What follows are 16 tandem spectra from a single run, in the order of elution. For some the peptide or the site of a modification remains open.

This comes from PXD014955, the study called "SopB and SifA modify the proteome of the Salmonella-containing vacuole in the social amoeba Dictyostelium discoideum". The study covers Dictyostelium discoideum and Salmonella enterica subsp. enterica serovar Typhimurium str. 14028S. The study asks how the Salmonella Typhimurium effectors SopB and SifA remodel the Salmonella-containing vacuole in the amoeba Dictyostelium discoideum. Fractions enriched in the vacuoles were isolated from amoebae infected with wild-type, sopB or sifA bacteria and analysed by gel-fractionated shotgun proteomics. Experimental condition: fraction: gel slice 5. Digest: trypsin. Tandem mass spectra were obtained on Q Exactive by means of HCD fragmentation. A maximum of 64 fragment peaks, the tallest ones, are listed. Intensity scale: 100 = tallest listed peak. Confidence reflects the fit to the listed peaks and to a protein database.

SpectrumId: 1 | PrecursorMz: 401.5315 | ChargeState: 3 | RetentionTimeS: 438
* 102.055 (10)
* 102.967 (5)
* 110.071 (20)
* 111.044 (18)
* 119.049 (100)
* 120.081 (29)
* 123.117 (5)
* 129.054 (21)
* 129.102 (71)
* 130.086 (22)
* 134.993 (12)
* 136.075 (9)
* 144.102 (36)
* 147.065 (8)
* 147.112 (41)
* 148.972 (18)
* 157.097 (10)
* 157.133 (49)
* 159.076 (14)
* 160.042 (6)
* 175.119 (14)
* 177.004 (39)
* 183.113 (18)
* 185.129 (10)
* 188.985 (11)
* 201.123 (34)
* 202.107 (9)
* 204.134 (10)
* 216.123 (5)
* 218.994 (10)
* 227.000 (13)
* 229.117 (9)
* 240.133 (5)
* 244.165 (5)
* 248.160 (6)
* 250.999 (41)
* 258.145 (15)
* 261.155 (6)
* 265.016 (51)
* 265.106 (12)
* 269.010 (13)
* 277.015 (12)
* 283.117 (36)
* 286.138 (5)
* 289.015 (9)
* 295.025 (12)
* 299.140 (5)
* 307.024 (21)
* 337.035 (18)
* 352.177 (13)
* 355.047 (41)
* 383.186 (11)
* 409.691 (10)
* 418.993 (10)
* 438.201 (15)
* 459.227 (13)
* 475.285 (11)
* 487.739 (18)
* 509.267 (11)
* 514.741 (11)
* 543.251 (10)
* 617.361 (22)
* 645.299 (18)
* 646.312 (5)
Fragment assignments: imm. E = 102.055, imm. H = 110.071, imm. F = 120.081, y1-H2O+ = 129.102, y1-NH3+ = 130.086, y1+ = 147.112, a2+ = 201.123, b2+ = 229.117, y2+ = 248.160, internal EVG = 286.138, y5++ = 352.177, y6++ = 409.691, y7++ = 438.201, y8++ = 487.739, y4+ = 509.267, y9-H2O++ = 543.251
ID: VEVGDH(+57.02)FNTK [0.55] / (+57.02)-VEVGDHFNTK [0.10] / VEVGD(+57.02)HFNTK [0.05] / anything else [0.30]
The peaks do not settle the modification site.

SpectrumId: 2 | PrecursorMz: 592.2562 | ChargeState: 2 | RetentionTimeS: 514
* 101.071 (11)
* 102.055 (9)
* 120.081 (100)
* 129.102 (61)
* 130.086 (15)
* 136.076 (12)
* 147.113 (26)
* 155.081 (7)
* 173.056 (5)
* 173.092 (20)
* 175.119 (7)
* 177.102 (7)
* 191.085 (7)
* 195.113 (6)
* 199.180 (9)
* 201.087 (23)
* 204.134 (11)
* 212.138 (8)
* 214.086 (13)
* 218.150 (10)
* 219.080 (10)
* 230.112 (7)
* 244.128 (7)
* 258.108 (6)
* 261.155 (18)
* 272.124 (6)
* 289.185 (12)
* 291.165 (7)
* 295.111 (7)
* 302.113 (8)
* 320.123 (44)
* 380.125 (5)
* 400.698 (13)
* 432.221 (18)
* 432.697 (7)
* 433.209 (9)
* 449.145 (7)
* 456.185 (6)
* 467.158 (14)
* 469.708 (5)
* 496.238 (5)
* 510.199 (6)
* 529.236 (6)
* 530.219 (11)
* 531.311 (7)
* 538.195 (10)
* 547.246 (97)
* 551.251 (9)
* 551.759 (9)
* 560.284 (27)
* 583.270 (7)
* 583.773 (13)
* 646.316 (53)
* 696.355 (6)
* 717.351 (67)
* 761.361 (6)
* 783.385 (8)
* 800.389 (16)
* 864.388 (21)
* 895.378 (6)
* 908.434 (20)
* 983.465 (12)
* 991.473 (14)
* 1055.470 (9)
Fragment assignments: imm. F = 120.081, y1-H2O+ = 129.102, y1-NH3+ = 130.086, y1+ = 147.113, b2+ = 173.056, internal M(+15.99)A-CO = 191.085, y2+ = 204.134, internal M(+15.99)A = 219.080, y3-NH3+ = 244.128, y3+ = 261.155, internal VN(+0.98)G = 272.124, internal FM(+15.99) = 295.111, b3-H2O+ = 302.113, b3+ = 320.123, y9-CH4SO++ = 400.698, y5+ = 432.221, y9++ = 432.697, b4-H2O+ = 449.145, b4+ = 467.158, a5+ = 510.199, y6-NH3+ = 530.219, b5+ = 538.195, y6+ = 547.246, y7+ = 646.316, y8+ = 717.351, y9-CH4SO+ = 800.389, y9+ = 864.388
ID: DGFM(+15.99)AVN(+0.98)GNGGK [0.65] / DGFM(+15.99)AVNGN(+0.98)GGK [0.30]
The peaks do not settle the modification site.

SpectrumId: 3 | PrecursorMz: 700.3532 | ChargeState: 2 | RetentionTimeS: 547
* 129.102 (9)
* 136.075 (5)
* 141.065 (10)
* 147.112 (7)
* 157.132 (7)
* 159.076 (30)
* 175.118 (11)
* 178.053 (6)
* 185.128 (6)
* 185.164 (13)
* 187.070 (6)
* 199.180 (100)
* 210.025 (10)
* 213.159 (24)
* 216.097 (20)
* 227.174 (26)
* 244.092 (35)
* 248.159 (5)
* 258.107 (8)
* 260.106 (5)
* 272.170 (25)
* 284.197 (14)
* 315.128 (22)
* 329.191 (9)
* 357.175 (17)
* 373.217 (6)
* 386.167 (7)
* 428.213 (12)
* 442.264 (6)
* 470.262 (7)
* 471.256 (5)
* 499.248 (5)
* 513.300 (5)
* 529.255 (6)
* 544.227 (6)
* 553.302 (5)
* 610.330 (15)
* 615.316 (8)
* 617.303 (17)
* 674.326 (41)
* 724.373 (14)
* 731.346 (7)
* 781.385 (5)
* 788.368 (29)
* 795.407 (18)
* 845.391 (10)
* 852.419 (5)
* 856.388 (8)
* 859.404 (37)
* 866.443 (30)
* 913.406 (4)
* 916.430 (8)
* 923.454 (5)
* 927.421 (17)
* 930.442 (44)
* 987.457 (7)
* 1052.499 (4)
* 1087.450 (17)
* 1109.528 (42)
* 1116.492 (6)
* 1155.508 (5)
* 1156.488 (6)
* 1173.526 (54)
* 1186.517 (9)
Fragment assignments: y1+ = 175.118, a2+ = 199.180, internal GE(+57.02)-CO = 216.097, b2+ = 227.174, internal GE(+57.02) = 244.092, internal E(+57.02)A = 258.107, y2+ = 272.170, b3+ = 284.197, internal GE(+57.02)A = 315.128, internal IGE(+57.02) = 357.175, y3+ = 373.217, internal GE(+57.02)AA = 386.167, internal IGE(+57.02)A = 428.213, a4+ = 442.264, b4+ = 470.262, y5-CH4SO+ = 553.302, y6-CH4SO+ = 610.330, y5+ = 617.303, y6+ = 674.326, y7-CH4SO+ = 724.373, y7+ = 788.368, y8-CH4SO+ = 795.407, y8+ = 859.404, y9-CH4SO+ = 866.443, y9+ = 930.442, y11-CH4SO+ = 1109.528, y11-H2O+ = 1155.508, y11+ = 1173.526
ID: LIGE(+57.02)AANGPM(+15.99)TPR [0.90]

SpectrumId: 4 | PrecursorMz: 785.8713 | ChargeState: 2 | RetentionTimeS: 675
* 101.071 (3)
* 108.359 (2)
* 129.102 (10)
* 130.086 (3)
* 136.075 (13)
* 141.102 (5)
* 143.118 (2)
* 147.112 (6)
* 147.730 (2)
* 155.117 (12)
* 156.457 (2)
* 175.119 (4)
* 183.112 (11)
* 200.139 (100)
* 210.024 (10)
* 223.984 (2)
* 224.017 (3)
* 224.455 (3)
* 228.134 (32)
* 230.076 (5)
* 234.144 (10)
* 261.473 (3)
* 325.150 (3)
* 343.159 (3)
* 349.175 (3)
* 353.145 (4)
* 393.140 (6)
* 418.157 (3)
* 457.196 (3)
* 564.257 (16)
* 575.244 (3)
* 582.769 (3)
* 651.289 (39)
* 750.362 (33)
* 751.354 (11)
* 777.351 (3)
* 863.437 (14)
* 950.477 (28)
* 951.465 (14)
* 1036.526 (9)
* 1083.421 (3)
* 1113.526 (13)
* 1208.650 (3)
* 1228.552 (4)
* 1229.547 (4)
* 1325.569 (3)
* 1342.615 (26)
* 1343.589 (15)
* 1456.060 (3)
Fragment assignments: y1-H2O+ = 129.102, y1-NH3+ = 130.086, imm. Y = 136.075, y1+ = 147.112, a2+ = 200.139, b2+ = 228.134, internal ND = 230.076, y2+ = 234.144, b3-NH3+ = 325.150, internal IND = 343.159, y3+ = 349.175, internal NDY = 393.140, b4+ = 457.196, y6+ = 564.257, y7+ = 651.289, y8+ = 750.362, y9+ = 863.437, y10+ = 950.477, y11+ = 1113.526, y12+ = 1228.552, y12+ isotope = 1229.547, y13-NH3+ = 1325.569, y13+ = 1342.615
ID: NINDYSIVSGGTDSK as its M+1 isotope [0.85] / NIN(+0.98)DYSIVSGGTDSK [0.15]
Deamidation and a 13C precursor both add about 1 Da.

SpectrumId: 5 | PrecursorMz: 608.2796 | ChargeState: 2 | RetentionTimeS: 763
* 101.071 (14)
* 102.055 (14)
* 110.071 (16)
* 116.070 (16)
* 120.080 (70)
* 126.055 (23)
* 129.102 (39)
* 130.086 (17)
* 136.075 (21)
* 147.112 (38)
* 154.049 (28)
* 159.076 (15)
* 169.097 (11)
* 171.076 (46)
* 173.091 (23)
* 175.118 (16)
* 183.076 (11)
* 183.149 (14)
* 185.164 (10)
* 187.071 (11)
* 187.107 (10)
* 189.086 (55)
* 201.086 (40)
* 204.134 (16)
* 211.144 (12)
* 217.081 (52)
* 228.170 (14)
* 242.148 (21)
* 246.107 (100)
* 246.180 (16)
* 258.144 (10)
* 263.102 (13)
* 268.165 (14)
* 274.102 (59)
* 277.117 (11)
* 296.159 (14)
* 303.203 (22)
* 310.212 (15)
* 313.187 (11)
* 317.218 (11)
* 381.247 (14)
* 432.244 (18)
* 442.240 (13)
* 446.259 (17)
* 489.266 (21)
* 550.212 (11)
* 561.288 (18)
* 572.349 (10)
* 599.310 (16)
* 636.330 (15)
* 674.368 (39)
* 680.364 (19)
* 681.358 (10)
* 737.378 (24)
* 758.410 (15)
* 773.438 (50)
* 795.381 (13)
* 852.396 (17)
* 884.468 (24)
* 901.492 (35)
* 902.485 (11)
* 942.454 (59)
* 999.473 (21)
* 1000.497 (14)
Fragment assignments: imm. E = 102.055, imm. F = 120.080, y1-H2O+ = 129.102, y1-NH3+ = 130.086, y1+ = 147.112, a2+ = 189.086, b2+ = 217.081, y2-H2O+ = 228.170, y2+ = 246.180, y3+ = 432.244, y4+ = 489.266, y5+ = 636.330, y6+ = 737.378, y8+ = 999.473
ID: SEFDTFGE(+57.02)VK [0.70] / anything else [0.30]

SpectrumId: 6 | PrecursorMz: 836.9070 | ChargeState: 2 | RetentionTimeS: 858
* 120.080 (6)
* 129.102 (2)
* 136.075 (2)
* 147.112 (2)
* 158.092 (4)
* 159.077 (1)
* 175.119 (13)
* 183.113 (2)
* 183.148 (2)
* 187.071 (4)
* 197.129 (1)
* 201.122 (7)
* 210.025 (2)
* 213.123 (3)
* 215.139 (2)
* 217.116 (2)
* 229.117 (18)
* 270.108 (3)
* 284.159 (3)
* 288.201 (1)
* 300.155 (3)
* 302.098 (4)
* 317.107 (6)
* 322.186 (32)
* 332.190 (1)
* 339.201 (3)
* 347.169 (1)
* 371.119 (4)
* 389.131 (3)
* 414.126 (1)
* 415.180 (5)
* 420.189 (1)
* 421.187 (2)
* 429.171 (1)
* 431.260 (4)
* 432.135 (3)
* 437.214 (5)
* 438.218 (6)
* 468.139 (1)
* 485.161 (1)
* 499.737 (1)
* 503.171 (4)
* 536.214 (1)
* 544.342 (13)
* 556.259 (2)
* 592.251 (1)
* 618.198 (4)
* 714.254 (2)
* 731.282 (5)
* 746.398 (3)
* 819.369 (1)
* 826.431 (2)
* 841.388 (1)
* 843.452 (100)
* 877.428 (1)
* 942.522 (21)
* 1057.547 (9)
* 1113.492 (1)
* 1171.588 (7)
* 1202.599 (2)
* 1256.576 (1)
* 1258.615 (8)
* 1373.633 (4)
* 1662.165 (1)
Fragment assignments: y1-NH3+ = 158.092, internal DA-CO = 159.077, y1+ = 175.119, internal DA = 187.071, internal VP = 197.129, a2+ = 201.122, b2+ = 229.117, internal VPS = 284.159, y2+ = 288.201, b3+ = 300.155, internal DAD = 302.098, internal DSN = 317.107, internal DADS = 389.131, b4+ = 415.180, y3+ = 431.260, internal DSND = 432.135, y4+ = 544.342, internal PSDIE(+14.02) = 556.259, b7-NH3+ = 714.254, b7+ = 731.282, y6+ = 746.398, y7-NH3+ = 826.431, y7+ = 843.452, y8+ = 942.522, y9+ = 1057.547, y10+ = 1171.588, y11+ = 1258.615
ID: IDADSNDVPSDIE(+14.02)IR [0.90]

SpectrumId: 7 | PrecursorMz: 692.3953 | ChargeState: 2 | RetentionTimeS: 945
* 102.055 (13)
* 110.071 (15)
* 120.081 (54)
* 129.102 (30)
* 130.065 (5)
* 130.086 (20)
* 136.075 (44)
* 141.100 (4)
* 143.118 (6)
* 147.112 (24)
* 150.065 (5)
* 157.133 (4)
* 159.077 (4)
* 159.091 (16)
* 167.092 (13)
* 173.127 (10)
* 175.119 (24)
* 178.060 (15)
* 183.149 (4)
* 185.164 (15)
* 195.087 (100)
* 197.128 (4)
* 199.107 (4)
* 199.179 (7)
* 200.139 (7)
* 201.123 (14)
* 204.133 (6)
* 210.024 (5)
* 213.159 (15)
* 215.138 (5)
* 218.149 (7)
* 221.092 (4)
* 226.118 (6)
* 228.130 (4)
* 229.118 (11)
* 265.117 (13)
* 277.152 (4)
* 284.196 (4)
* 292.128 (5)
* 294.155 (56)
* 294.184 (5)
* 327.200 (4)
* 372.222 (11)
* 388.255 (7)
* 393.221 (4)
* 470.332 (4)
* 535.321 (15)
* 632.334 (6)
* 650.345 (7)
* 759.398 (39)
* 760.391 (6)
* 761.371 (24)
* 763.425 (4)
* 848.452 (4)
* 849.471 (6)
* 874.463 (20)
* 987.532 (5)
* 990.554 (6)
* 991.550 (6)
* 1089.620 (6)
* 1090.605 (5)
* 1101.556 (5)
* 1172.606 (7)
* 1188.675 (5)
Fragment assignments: imm. H = 110.071, imm. F = 120.081, y1-H2O+ = 129.102, y1-NH3+ = 130.086, y1+ = 147.112, a2+ = 167.092, b2+ = 195.087, y2-H2O+ = 200.139, y2-NH3+ = 201.123, y2+ = 218.149, internal NL = 228.130, internal ID = 229.118, b3+ = 294.155, internal VNL = 327.200, y4+ = 388.255, b4+ = 393.221, y5+ = 535.321, y6-H2O+ = 632.334, y6+ = 650.345, y7+ = 763.425, b8+ = 848.452, y9+ = 990.554, y9+ isotope = 991.550, y10+ = 1089.620, y11+ = 1188.675
ID: GHVVNLIDFGLAK as its M+1 isotope [0.99]

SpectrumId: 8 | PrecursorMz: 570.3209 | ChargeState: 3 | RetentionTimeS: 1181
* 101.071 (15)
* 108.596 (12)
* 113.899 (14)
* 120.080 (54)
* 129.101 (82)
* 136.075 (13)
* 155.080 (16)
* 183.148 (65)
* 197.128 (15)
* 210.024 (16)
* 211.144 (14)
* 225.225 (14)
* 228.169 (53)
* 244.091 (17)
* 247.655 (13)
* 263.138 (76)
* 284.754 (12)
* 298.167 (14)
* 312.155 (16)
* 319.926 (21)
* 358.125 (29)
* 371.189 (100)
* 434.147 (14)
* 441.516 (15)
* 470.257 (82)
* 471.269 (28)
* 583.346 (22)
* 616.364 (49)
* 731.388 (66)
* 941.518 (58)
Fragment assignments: imm. Q = 101.071, a1+ = 129.101, internal PI-CO = 183.148, internal PI = 211.144, a2+ = 228.169, b3+ = 371.189, b4+ = 470.257, y9++ = 471.269, b5+ = 583.346, y6+ = 616.364, y7+ = 731.388, y9+ = 941.518
ID: (+57.02)-VVDVLGQPIDGLGELK [0.35] / anything else [0.65]

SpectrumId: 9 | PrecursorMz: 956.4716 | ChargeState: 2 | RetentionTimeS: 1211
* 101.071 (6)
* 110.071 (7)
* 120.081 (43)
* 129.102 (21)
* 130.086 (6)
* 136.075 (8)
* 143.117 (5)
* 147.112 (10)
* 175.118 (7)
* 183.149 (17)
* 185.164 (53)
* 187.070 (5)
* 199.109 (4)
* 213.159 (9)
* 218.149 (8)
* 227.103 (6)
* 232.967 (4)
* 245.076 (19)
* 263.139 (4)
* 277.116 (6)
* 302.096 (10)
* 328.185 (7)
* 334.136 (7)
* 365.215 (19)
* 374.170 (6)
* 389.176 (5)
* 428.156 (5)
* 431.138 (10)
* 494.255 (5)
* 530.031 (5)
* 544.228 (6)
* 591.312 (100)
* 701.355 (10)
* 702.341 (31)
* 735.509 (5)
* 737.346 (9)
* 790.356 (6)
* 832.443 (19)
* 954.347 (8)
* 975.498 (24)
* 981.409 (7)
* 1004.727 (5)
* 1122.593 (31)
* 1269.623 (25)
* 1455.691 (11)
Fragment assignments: imm. Q = 101.071, imm. F = 120.081, y1-H2O+ = 129.102, y1-NH3+ = 130.086, y1+ = 147.112, a2+ = 185.164, internal EG = 187.070, b2+ = 213.159, y2+ = 218.149, internal PE = 227.103, internal DE = 245.076, internal EF = 277.116, internal DEG = 302.096, b3+ = 328.185, internal GEF = 334.136, y3+ = 365.215, internal PEF = 374.170, internal DEGE = 431.138, y4+ = 494.255, y5+ = 591.312, y6-H2O+ = 701.355, y6-NH3+ = 702.341, b7+ = 790.356, y7+ = 832.443, y8+ = 975.498, y9+ = 1122.593, y10+ = 1269.623, y12+ = 1455.691
ID: IVDEGEFFE(+14.02)IQPEFAK [0.90]

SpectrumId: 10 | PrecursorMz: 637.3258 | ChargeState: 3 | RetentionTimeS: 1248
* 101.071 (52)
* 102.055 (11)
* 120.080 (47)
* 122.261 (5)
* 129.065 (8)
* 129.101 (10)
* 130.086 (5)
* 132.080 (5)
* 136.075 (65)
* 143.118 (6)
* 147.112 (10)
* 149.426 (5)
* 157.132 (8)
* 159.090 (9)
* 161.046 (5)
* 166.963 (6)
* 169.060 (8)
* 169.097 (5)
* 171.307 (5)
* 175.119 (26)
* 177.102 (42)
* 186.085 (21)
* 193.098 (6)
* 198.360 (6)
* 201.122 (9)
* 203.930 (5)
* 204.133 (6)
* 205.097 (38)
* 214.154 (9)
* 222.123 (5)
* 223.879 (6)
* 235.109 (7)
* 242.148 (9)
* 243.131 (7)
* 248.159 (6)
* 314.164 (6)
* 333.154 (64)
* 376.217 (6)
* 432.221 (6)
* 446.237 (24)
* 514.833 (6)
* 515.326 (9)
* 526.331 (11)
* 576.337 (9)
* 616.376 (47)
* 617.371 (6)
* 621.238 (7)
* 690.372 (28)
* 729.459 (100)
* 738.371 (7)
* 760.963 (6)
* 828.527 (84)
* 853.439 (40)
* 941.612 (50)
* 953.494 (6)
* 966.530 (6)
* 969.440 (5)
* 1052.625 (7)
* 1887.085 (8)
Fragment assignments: imm. Q = 101.071, imm. E = 102.055, y1-H2O+ = 129.101, y1-NH3+ = 130.086, imm. Y = 136.075, y1+ = 147.112, b2-NH3+ = 169.060, b2+ = 186.085, y2+ = 248.159, y3+ = 376.217, y5+ = 576.337, y6+ = 690.372, y7+ = 853.439, y8+ = 966.530
ID: GQEVSELEAIYNSLQTK as its M+1 isotope [0.99]

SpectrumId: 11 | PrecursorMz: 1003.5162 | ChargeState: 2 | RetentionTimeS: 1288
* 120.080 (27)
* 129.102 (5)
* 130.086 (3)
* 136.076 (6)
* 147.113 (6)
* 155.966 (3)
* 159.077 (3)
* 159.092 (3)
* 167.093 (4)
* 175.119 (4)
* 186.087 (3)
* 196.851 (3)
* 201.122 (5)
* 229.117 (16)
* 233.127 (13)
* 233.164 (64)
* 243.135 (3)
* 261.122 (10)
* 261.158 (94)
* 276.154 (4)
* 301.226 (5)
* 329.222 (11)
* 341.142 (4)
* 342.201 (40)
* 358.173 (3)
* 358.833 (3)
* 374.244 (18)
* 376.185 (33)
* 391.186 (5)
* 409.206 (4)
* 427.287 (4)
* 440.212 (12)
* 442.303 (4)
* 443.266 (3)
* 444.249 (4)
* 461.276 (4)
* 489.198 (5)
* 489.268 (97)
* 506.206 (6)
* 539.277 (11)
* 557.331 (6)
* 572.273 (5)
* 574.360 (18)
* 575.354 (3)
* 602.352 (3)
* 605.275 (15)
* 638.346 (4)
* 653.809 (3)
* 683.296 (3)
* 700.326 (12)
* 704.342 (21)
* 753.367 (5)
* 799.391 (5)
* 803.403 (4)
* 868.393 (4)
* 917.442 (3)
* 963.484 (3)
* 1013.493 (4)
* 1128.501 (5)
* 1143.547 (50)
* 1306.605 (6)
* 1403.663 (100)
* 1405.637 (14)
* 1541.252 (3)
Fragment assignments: imm. F = 120.080, y1-H2O+ = 129.102, y1-NH3+ = 130.086, imm. Y = 136.076, y1+ = 147.113, internal LD-CO = 201.122, internal LD = 229.117, internal PY-CO = 233.127, a2+ = 233.164, internal PY = 261.122, b2+ = 261.158, y2+ = 276.154, internal PEN = 341.142, internal LLD = 342.201, internal PYP = 358.173, b3+ = 374.244, internal PENV = 440.212, a4+ = 461.276, b4+ = 489.268, y4+ = 506.206, internal PENVV = 539.277, y10++ = 572.273, a5+ = 574.360, b5+ = 602.352, y5+ = 605.275, internal PENVVV = 638.346, y11++ = 653.809, internal PYPENV = 700.326, y6+ = 704.342, y7+ = 803.403, y10+ = 1143.547, y11+ = 1306.605, y12+ = 1403.663
ID: FLLDIPYPENVVVDDEK as its M+1 isotope [0.99]

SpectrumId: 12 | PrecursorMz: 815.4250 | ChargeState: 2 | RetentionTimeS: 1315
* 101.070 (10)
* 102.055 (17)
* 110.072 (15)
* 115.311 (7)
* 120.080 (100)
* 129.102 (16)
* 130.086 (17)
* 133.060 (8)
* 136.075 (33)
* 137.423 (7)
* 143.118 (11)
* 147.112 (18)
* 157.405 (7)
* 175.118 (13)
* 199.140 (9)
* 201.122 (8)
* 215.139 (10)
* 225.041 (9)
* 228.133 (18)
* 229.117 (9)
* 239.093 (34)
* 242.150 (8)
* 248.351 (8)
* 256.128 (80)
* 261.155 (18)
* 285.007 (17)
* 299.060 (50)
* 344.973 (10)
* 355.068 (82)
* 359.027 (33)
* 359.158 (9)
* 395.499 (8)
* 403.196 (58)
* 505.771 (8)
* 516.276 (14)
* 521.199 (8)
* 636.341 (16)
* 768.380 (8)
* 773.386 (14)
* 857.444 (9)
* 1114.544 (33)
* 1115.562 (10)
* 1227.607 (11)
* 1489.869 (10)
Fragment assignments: imm. H = 110.072, imm. F = 120.080, y1-H2O+ = 129.102, y1-NH3+ = 130.086, y1+ = 147.112, internal LD-CO = 201.122, a2+ = 228.133, internal LD = 229.117, b2+ = 256.128, y2+ = 261.155, y3-NH3+ = 359.158, b3+ = 403.196, b4+ = 516.276, y5+ = 636.341, y6+ = 773.386, b7+ = 857.444, y9+ = 1114.544
ID: (+27.99)-NLFINNLHFLDNK [0.85] / anything else [0.15]

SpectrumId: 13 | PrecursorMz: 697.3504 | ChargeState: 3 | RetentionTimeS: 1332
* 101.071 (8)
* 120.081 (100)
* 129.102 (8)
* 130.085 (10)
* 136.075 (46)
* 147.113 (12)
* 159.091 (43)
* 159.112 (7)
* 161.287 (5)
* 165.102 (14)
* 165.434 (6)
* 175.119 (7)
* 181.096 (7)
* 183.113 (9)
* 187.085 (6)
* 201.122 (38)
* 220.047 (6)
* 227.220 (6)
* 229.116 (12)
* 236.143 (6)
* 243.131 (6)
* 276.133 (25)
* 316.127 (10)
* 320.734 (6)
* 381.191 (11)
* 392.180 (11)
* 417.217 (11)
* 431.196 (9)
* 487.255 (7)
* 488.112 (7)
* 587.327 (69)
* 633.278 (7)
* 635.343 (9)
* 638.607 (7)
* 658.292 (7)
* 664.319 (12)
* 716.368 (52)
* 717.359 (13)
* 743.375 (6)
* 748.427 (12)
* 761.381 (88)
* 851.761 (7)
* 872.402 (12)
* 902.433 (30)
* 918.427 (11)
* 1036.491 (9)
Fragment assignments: imm. Q = 101.071, imm. F = 120.081, y1-H2O+ = 129.102, y1-NH3+ = 130.085, imm. Y = 136.075, y1+ = 147.113, a2+ = 201.122, b2+ = 229.116, internal FQ = 276.133, y6++ = 381.191, b3+ = 392.180, b4-H2O+ = 487.255, y5+ = 664.319, y6-H2O+ = 743.375, y6+ = 761.381, y7-NH3+ = 872.402, y8+ = 1036.491
ID: EVYLVDFSVFQPPEQYK as its M+2 isotope [0.80] / anything else [0.20]

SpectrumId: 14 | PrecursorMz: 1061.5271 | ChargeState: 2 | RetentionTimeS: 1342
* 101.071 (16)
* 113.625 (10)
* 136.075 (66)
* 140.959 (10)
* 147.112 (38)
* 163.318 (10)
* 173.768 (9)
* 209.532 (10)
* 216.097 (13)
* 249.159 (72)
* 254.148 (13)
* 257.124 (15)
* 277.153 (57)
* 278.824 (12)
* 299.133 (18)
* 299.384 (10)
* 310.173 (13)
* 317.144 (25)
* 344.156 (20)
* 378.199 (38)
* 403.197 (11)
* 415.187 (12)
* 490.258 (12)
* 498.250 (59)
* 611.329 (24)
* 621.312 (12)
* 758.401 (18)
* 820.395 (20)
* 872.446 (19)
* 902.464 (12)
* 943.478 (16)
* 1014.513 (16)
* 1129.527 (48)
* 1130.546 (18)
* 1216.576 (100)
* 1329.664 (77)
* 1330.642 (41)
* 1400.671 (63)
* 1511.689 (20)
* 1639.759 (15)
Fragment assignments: imm. Q = 101.071, imm. Y = 136.075, y1+ = 147.112, internal SQ = 216.097, a2+ = 249.159, internal QQ = 257.124, b2+ = 277.153, internal TSQ-H2O = 299.133, y2+ = 310.173, internal TSQ = 317.144, internal SQQ = 344.156, b3+ = 378.199, internal SQQA = 415.187, y4+ = 498.250, y5+ = 611.329, y6+ = 758.401, y15-NH3++ = 820.395, y7+ = 872.446, y8+ = 943.478, y9+ = 1014.513, y10+ = 1129.527, y11+ = 1216.576, y12+ = 1329.664, y15-NH3+ = 1639.759
ID: YLTSQQALSDAANFLSTYK as its M+1 isotope [0.98]

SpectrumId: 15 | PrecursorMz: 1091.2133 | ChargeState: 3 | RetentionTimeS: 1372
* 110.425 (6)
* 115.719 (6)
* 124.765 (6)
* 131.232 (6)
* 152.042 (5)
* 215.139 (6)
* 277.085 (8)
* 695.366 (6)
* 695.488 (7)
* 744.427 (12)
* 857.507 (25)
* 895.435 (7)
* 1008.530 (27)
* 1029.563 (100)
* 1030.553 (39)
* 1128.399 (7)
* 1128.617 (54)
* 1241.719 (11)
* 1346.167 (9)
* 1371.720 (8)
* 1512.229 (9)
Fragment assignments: y6+ = 744.427, y7+ = 857.507, b10+ = 895.435, b11+ = 1008.530, y9+ = 1029.563, y10+ = 1128.617, y11+ = 1241.719
ID: AGALGTSHSILSNNSLDDM(+15.99)ELVGDLTNLLQR as its M+1 isotope [0.55] / anything else [0.45]

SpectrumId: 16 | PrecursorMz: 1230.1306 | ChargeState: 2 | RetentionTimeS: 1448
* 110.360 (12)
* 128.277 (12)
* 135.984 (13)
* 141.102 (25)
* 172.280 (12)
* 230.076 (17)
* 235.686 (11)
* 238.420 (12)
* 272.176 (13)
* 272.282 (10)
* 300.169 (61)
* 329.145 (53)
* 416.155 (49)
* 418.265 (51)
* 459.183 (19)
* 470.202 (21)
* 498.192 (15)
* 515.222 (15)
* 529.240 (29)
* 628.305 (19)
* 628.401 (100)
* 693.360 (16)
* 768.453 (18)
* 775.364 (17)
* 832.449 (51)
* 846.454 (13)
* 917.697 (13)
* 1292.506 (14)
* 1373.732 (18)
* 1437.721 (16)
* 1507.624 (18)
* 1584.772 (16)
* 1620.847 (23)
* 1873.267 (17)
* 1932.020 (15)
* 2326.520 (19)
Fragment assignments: internal ND = 230.076, a2+ = 272.176, b2+ = 300.169, internal NDV = 329.145, internal WND = 416.155, y4+ = 418.265, internal WNDV = 515.222, b4+ = 529.240, b5+ = 628.305, y6+ = 628.401, y8-CH4SO+ = 768.453, b6+ = 775.364, y8+ = 832.449, y13-CH4SO+ = 1373.732, y13+ = 1437.721, y14+ = 1584.772
ID: LWNDVFVFSQNYLGM(+15.99)PIGTIK as its M+1 isotope [0.90]